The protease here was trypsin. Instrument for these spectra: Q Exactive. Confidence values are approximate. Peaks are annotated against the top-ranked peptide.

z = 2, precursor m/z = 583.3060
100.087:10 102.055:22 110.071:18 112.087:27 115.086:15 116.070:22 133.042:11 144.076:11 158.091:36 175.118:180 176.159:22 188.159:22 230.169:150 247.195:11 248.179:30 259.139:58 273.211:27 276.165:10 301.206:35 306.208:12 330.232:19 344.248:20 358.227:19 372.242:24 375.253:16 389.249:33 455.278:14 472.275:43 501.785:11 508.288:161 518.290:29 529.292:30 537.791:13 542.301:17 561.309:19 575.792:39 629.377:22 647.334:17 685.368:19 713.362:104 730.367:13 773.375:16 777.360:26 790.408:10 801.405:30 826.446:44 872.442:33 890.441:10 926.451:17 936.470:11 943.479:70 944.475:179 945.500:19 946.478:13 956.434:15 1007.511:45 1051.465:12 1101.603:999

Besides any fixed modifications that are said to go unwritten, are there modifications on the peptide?
Yes. To report: a TMT 6/10/11-plex tag on the N-terminus and oxidation on M3.

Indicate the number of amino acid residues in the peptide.
Peptide length = 8 residues.

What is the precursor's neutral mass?
Multiplying (m/z − 1.00728) by 2 gives a neutral mass of 1164.597 Da.

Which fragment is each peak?
102.055: imm E, 112.087: imm R-NH3, 158.091: y1-NH3, 175.118: y1, 230.169: cleaved tag, 259.139: y2-NH3, 273.211: a1, 276.165: y2, 301.206: b1, 344.248: a2, 372.242: b2, 389.249: y3, 455.278: b3-CH4SO, 518.290: y4, 647.334: y5, 713.362: b5-CH4SO, 730.367: y6-CH4SO, 777.360: b5, 801.405: y7-CH4SO, 826.446: b6-CH4SO, 872.442: b6-H2O, 890.441: b6

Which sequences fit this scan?
- (tmt)-AAM(ox)EEITR | confident, 99%

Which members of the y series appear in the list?
y1, y2, y3, y4 and y5.